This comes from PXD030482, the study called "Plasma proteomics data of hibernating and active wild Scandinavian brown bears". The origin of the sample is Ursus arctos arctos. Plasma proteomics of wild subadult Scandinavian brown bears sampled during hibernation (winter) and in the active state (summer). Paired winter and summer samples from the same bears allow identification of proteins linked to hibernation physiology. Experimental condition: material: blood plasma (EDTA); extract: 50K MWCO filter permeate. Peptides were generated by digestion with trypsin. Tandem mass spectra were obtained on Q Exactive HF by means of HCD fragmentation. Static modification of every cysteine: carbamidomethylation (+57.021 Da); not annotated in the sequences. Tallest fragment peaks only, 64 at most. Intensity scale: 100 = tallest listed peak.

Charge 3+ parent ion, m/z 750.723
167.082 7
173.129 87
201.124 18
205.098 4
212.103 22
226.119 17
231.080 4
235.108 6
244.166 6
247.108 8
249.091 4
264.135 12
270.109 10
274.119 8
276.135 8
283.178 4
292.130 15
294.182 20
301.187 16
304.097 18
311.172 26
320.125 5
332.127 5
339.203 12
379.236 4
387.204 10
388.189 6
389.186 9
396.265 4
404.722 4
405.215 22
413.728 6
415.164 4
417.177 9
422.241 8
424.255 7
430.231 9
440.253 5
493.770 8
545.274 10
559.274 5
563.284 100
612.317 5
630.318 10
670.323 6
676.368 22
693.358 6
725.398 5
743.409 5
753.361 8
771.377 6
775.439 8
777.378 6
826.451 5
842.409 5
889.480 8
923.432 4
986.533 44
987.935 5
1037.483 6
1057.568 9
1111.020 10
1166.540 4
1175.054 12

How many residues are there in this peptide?
20 residues in total.

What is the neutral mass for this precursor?
By the relation M = (m/z − 1.00728) × 3, M is 2249.147 Da.

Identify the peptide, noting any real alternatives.
QYLPQLTM[+15.9949]TTAPNVLPGDFK (prob. 99%)

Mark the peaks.
y5: 563.284
y9: 986.533
int(PNV): 311.172
b3: 405.215
y6: 676.368
int(PN): 212.103
y2: 294.182
int(PQ): 226.119
b2: 292.130
a2: 264.135
int(LPQ): 339.203
int(PGD): 270.109
b3-H2O: 387.204
y5-H2O: 545.274
int(PGDF): 417.177
y10: 1057.568
y8: 889.480
b2-H2O: 274.119
y9++: 493.770
y7: 775.439
int(PNVL): 424.255
b3-NH3: 388.189
b7-H2O: 826.451
b5-H2O: 612.317
b6: 743.409
int(GDF): 320.125
b6-H2O: 725.398
int(PQLT): 440.253
int(TM[+15.9949]-H2O): 231.080
int(TM[+15.9949]): 249.091